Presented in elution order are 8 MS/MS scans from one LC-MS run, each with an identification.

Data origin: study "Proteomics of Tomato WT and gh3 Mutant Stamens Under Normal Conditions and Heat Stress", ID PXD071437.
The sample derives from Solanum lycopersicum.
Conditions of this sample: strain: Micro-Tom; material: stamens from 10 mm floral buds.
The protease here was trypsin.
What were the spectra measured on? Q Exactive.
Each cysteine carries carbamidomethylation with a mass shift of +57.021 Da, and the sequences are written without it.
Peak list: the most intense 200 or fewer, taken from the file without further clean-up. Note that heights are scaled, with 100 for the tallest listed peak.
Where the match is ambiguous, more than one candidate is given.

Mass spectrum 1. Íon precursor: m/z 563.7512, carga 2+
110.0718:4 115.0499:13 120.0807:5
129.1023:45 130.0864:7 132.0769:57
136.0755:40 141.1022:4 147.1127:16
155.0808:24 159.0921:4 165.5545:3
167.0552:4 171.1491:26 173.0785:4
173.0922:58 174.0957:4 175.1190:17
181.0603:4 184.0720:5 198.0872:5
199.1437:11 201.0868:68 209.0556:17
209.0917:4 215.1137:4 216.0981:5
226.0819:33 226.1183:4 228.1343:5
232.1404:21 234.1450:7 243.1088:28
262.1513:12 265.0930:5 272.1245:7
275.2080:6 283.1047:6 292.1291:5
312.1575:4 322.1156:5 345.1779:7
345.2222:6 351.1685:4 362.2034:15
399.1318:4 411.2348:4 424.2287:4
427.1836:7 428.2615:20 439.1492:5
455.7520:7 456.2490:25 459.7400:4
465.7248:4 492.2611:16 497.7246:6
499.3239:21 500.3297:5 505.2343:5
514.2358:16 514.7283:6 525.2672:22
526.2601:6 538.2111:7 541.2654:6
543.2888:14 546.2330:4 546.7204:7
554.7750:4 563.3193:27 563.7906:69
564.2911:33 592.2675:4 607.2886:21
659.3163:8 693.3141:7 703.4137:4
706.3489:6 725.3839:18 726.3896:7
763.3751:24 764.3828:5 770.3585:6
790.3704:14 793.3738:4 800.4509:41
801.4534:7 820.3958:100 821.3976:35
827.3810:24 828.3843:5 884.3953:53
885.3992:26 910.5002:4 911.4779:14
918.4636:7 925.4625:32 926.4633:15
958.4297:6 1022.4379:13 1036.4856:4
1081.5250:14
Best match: NQGGYDM(ox)LGR
How sure: very strong
Close rivals: none in contention
Elemental formula: C45H71N15O17S
Mass error: +0.5 ppm
Bonds covered: 8 of 9
Ions assigned: 136.0755 Y immonium, 175.1190 y1, 215.1137 a2, 226.0819 b2-NH3, 232.1404 y2, 243.1088 b2, 283.1047 b3-NH3, 345.2222 y3, 428.2615 y4-CH4SO, 492.2611 y4, 497.7246 y9-H2O++, 543.2888 y5-CH4SO, 607.2886 y5, 706.3489 y6-CH4SO, 763.3751 y7-CH4SO, 764.3828 y7-CH4SO iso1, 770.3585 y6, 820.3958 y8-CH4SO, 821.3976 y8-CH4SO iso1, 827.3810 y7, 828.3843 y7 iso1, 884.3953 y8, 885.3992 y8 iso1
Likely interfering peptide: KVGMADGPAAPTSGADSR (3+), giving 262.1513 y2, 505.2343 y5, 592.2675 y6, 659.3163 b7, 693.3141 y7, 790.3704 y8

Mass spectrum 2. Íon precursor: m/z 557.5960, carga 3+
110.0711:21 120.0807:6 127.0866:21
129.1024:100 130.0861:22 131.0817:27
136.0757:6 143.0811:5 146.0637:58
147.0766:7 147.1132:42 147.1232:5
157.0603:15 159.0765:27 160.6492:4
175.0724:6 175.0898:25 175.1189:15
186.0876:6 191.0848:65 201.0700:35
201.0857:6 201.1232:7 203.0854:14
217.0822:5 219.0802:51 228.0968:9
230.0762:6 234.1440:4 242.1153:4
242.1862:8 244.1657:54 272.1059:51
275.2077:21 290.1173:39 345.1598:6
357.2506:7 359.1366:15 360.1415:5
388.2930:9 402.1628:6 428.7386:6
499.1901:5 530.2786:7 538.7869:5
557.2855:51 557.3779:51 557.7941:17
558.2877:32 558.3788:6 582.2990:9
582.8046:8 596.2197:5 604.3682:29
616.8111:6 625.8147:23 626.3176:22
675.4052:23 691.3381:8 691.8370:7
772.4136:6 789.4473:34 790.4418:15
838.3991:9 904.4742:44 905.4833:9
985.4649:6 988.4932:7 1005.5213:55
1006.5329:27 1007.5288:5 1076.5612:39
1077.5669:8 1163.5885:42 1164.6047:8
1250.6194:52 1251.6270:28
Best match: MSAMSSATDNASELKK
How sure: very strong
Close rivals: none in contention
Elemental formula: C66H115N19O27S2
Mass error: +0.6 ppm
Bonds covered: 13 of 15
Ions assigned: 129.1024 y1-H2O, 130.0861 y1-NH3, 131.0817 internal SA-CO, 147.0766 internal SS-CO, 147.1132 y1, 157.0603 internal SS-H2O, 159.0765 internal SA, 175.0724 internal SS, 175.0898 internal AM-CO, 186.0876 internal NA, 191.0848 a2, 201.0700 b2-H2O, 203.0854 internal AM, 217.0822 internal TD, 219.0802 b2, 230.0762 internal DN, 242.1862 internal LK, 272.1059 b3-H2O, 275.2077 y2, 290.1173 b3, 388.2930 y3, 402.1628 internal ATDN, 538.7869 y10++, 582.2990 y11++, 582.8046 y11++ iso1, 604.3682 y5, 616.8111 y12-H2O++, 625.8147 y12++, 626.3176 y12++ iso1, 675.4052 y6, 691.3381 y13++, 691.8370 y13++ iso1, 772.4136 y7-NH3, 789.4473 y7, 904.4742 y8, 905.4833 y8 iso1, 988.4932 y9-NH3, 1005.5213 y9, 1006.5329 y9 iso1, 1007.5288 y9 iso2, 1076.5612 y10, 1077.5669 y10 iso1, 1163.5885 y11, 1250.6194 y12, 1251.6270 y12 iso1

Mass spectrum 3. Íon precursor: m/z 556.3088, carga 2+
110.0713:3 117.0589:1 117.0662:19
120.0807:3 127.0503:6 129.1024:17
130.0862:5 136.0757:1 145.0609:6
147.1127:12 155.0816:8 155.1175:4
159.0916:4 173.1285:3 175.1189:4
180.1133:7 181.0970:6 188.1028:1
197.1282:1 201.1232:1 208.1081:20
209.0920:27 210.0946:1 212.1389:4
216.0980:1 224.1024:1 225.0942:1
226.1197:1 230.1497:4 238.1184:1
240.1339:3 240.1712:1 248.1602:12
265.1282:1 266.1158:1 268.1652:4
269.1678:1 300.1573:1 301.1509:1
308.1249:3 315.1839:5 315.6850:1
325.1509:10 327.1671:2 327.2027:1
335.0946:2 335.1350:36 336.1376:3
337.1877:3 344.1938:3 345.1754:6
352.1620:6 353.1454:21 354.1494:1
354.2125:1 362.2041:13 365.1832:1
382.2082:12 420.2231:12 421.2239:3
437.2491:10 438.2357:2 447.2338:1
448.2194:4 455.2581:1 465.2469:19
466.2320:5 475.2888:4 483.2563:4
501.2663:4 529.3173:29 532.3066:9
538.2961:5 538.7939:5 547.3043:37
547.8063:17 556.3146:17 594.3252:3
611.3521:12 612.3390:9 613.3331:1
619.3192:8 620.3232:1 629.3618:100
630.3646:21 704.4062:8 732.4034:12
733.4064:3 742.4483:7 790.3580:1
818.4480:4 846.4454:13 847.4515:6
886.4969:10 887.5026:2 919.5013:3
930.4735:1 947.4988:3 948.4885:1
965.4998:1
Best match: QPGSIPGLNTK
How sure: very strong
Close rivals: none in contention
Elemental formula: C48H82N14O16
Mass error: -0.2 ppm
Bonds covered: 8 of 10
Ions assigned: 117.0662 internal GS-CO, 127.0503 internal GS-H2O, 129.1024 y1-H2O, 130.0862 y1-NH3, 145.0609 internal GS, 147.1127 y1, 155.0816 internal PG, 173.1285 internal SI-CO, 188.1028 internal NT-CO, 201.1232 internal SI, 208.1081 b2-H2O, 209.0920 b2-NH3, 210.0946 b2-NH3 iso1, 216.0980 internal NT, 226.1197 b2, 230.1497 y2-H2O, 248.1602 y2, 265.1282 b3-H2O, 266.1158 b3-NH3, 268.1652 internal IPG, 269.1678 internal IPG iso1, 315.1839 y6++, 315.6850 y6++ iso1, 344.1938 y3-H2O, 345.1754 y3-NH3, 352.1620 b4-H2O, 353.1454 b4-NH3, 354.1494 b4-NH3 iso1, 362.2041 y3, 382.2082 internal PGLN, 455.2581 a5, 465.2469 b5-H2O, 466.2320 b5-NH3, 475.2888 y4, 483.2563 b5, 532.3066 y5, 547.3043 p-H2O++, 547.8063 p-H2O++ iso1, 611.3521 y6-H2O, 612.3390 y6-NH3, 619.3192 b7-H2O, 620.3232 b7-H2O iso1, 629.3618 y6, 630.3646 y6 iso1, 732.4034 b8-H2O, 733.4064 b8-H2O iso1, 742.4483 y7, 846.4454 b9-H2O, 847.4515 b9-H2O iso1, 886.4969 y9, 887.5026 y9 iso1, 947.4988 b10-H2O, 948.4885 b10-NH3, 965.4998 b10

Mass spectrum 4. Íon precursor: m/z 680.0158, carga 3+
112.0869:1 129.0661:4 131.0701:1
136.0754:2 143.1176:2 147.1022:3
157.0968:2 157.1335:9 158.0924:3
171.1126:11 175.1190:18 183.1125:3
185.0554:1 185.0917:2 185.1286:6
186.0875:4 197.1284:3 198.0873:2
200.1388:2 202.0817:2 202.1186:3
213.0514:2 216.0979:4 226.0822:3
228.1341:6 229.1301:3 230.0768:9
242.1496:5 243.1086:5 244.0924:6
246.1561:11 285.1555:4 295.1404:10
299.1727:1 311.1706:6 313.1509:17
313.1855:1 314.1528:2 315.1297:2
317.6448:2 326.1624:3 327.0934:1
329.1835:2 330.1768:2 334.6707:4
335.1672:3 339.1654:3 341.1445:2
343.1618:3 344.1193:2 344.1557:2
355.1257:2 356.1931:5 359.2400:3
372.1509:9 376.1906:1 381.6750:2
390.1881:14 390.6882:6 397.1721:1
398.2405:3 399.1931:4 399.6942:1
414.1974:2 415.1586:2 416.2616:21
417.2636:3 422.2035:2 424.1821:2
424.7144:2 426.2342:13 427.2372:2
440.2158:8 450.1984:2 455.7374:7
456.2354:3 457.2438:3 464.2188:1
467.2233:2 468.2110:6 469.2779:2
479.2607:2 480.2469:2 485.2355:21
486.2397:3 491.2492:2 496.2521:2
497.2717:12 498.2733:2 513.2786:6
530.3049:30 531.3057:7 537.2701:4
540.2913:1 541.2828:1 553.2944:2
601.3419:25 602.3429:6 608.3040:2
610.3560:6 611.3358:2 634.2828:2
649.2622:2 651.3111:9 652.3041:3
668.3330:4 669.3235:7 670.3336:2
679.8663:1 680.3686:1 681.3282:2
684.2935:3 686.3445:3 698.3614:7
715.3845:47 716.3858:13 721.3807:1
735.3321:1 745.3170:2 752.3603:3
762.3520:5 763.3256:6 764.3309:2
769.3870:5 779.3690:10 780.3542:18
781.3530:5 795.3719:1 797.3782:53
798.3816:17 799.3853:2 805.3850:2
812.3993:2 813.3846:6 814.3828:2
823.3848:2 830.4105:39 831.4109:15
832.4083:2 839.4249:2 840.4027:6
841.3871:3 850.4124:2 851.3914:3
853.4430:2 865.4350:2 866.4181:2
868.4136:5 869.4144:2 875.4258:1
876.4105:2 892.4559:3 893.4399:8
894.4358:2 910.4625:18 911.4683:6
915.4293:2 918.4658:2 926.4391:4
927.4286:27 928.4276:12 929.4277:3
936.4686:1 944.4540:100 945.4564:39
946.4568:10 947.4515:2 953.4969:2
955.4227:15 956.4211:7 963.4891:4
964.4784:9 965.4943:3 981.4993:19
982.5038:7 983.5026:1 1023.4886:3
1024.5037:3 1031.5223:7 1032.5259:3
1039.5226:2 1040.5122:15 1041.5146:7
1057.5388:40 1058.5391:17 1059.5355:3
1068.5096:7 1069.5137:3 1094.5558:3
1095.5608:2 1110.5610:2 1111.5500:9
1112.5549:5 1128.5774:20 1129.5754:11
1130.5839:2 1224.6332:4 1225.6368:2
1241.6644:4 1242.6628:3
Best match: IGANEPSQLAINDNANGLAR
How sure: very strong
Close rivals: none in contention
Elemental formula: C84H140N28O31
Mass error: +0.8 ppm
Bonds covered: 17 of 19
Ions assigned: 112.0869 R-NH3 immonium, 129.0661 internal GA, 143.1176 a2, 157.0968 internal PS-CO, 157.1335 internal LA-CO, 158.0924 y1-NH3, 171.1126 b2, 175.1190 y1, 185.0917 internal PS, 185.1286 internal LA, 186.0875 internal AN, 198.0873 internal SQ-H2O, 200.1388 internal IN-CO, 202.0817 internal ND-CO, 216.0979 internal SQ, 226.0822 internal NE-H2O, 228.1341 internal IN, 229.1301 y2-NH3, 230.0768 internal ND, 242.1496 b3, 243.1086 internal GAN, 244.0924 internal NE, 246.1561 y2, 285.1555 internal NGL, 295.1404 internal PSQ-H2O, 299.1727 internal AIN, 311.1706 internal SQL-H2O, 313.1509 internal PSQ, 313.1855 internal QLA, 314.1528 internal PSQ iso1, 315.1297 internal ANE, 329.1835 internal SQL, 339.1654 b4-NH3, 341.1445 internal NEP, 343.1618 internal IND, 344.1193 internal NDN, 356.1931 b4, 359.2400 y3, 372.1509 internal GANE, 414.1974 internal AIND, 415.1586 internal NDNA, 416.2616 y4, 417.2636 y4 iso1, 426.2342 internal PSQL, 427.2372 internal PSQL iso1, 457.2438 a5, 464.2188 y9-NH3++, 467.2233 b5-H2O, 468.2110 b5-NH3, 485.2355 b5, 486.2397 b5 iso1, 497.2717 internal PSQLA, 498.2733 internal PSQLA iso1, 513.2786 y5-NH3, 530.3049 y5, 531.3057 y5 iso1, 601.3419 y6, 602.3429 y6 iso1, 610.3560 internal PSQLAI, 651.3111 b7-H2O, 669.3235 b7, 698.3614 y7-NH3, 715.3845 y7, 716.3858 y7 iso1, 769.3870 a8, 779.3690 b8-H2O, 780.3542 b8-NH3, 781.3530 b8-NH3 iso1, 797.3782 b8, 798.3816 b8 iso1, 799.3853 b8 iso2, 812.3993 y8-H2O, 813.3846 y8-NH3, 814.3828 y8-NH3 iso1, 830.4105 y8, 831.4109 y8 iso1, 832.4083 y8 iso2, 892.4559 b9-H2O, 893.4399 b9-NH3, 894.4358 b9-NH3 iso1, 910.4625 b9, 911.4683 b9 iso1, 926.4391 y9-H2O, 927.4286 y9-NH3, 928.4276 y9-NH3 iso1, 929.4277 y9-NH3 iso2, 944.4540 y9, 945.4564 y9 iso1, 946.4568 y9 iso2, 963.4891 b10-H2O, 964.4784 b10-NH3, 981.4993 b10, 982.5038 b10 iso1, 983.5026 b10 iso2, 1039.5226 y10-H2O, 1040.5122 y10-NH3, 1041.5146 y10-NH3 iso1, 1057.5388 y10, 1058.5391 y10 iso1, 1059.5355 y10 iso2, 1110.5610 y11-H2O, 1111.5500 y11-NH3, 1112.5549 y11-NH3 iso1, 1128.5774 y11, 1129.5754 y11 iso1, 1130.5839 y11 iso2, 1224.6332 y12-NH3, 1225.6368 y12-NH3 iso1, 1241.6644 y12, 1242.6628 y12 iso1

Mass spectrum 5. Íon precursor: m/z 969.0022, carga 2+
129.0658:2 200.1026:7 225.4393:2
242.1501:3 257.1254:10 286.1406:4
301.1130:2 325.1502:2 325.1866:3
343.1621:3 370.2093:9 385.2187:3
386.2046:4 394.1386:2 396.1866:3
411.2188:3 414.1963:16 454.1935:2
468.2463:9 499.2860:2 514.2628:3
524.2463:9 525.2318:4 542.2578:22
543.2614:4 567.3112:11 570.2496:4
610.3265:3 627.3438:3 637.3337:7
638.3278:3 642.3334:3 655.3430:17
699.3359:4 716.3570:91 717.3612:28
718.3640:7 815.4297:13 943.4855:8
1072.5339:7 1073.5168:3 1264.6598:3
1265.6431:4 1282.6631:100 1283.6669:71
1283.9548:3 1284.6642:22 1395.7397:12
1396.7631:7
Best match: GDLGAQIPLEQVPSEQQK
How sure: very strong
Close rivals: none in contention
Elemental formula: C83H137N23O30
Mass error: -0.2 ppm
Bonds covered: 9 of 17
Ions assigned: 129.0658 internal GA, 200.1026 internal AQ, 242.1501 internal QI, 257.1254 internal QQ, 286.1406 b3, 325.1502 b4-H2O, 325.1866 internal QVP, 343.1621 b4, 370.2093 internal LGAQ, 385.2187 y3-H2O, 386.2046 y3-NH3, 396.1866 b5-H2O, 414.1963 b5, 468.2463 internal PLEQ, 514.2628 y4-H2O, 524.2463 b6-H2O, 525.2318 b6-NH3, 542.2578 b6, 543.2614 b6 iso1, 567.3112 internal PLEQV, 570.2496 internal PSEQQ, 627.3438 a7, 637.3337 b7-H2O, 655.3430 b7, 699.3359 y6-NH3, 716.3570 y6, 717.3612 y6 iso1, 718.3640 y6 iso2, 815.4297 y7, 943.4855 y8, 1072.5339 y9, 1264.6598 y11-H2O, 1265.6431 y11-NH3, 1282.6631 y11, 1283.6669 y11 iso1, 1284.6642 y11 iso2, 1395.7397 y12

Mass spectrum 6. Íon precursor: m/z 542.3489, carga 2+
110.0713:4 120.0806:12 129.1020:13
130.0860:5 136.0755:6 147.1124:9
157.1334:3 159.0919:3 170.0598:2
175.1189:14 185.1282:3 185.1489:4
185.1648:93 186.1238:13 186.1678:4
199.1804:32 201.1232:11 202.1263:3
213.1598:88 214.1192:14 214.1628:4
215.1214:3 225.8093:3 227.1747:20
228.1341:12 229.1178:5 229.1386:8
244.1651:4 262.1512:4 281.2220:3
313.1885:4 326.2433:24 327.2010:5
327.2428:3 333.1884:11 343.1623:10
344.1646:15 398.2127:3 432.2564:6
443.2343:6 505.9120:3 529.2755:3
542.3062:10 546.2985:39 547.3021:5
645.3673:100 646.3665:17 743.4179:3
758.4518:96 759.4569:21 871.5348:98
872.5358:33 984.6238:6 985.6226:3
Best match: VLLIVNVASR
How sure: very strong
Close rivals: none in contention
Elemental formula: C49H90N14O13
Mass error: +1.9 ppm
Bonds covered: 9 of 9
Ions assigned: 175.1189 y1, 185.1648 a2, 186.1238 internal VN-CO, 186.1678 a2 iso1, 199.1804 internal LL-CO, 213.1598 b2, 214.1192 internal VN, 214.1628 b2 iso1, 215.1214 internal VN iso1, 227.1747 internal LL, 262.1512 y2, 313.1885 internal VNV, 326.2433 b3, 327.2010 internal IVN, 333.1884 y3, 432.2564 y4, 529.2755 y5-NH3, 546.2985 y5, 547.3021 y5 iso1, 645.3673 y6, 646.3665 y6 iso1, 758.4518 y7, 759.4569 y7 iso1, 871.5348 y8, 872.5358 y8 iso1, 984.6238 y9, 985.6226 y9 iso1

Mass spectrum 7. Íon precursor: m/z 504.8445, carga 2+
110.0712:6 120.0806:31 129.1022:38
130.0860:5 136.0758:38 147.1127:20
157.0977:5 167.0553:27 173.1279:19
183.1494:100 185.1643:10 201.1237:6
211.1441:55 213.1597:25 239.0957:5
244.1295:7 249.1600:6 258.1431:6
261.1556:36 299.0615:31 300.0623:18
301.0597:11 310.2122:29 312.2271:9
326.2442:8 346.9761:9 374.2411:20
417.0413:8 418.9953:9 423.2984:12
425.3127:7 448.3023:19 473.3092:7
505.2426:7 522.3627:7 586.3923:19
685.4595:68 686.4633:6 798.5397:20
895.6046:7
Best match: IPIVLVINK
How sure: very strong
Close rivals: none in contention
Elemental formula: C49H89N11O11
Mass error: +0.1 ppm
Bonds covered: 8 of 8
Ions assigned: 129.1022 y1-H2O, 130.0860 y1-NH3, 147.1127 y1, 183.1494 a2, 185.1643 internal IV-CO, 211.1441 b2, 213.1597 internal IV, 244.1295 y2-NH3, 261.1556 y2, 310.2122 internal PIV, 312.2271 internal VLV, 326.2442 internal IVL, 374.2411 y3, 423.2984 b4, 425.3127 internal IVLV, 448.3023 y8++, 473.3092 y4, 522.3627 internal PIVLV, 586.3923 y5, 685.4595 y6, 686.4633 y6 iso1, 798.5397 y7, 895.6046 y8

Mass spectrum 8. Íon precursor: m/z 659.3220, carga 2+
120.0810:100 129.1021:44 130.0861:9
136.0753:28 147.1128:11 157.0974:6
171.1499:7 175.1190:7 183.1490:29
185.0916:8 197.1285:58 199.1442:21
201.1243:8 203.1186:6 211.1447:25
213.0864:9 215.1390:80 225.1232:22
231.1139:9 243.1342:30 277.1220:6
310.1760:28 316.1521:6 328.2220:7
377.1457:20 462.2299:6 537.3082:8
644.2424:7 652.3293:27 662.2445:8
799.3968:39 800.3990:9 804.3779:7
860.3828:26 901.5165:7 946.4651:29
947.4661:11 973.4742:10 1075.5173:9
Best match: ELEFFDNIYK
How sure: very strong
Close rivals: none in contention
Elemental formula: C63H88N12O19
Mass error: +0.4 ppm
Bonds covered: 7 of 9
Ions assigned: 120.0810 F immonium, 129.1021 y1-H2O, 130.0861 y1-NH3, 136.0753 Y immonium, 147.1128 y1, 215.1390 a2, 225.1232 b2-H2O, 243.1342 b2, 310.1760 y2, 377.1457 internal FDN, 537.3082 y4, 652.3293 y5, 799.3968 y6, 800.3990 y6 iso1, 946.4651 y7, 947.4661 y7 iso1, 1075.5173 y8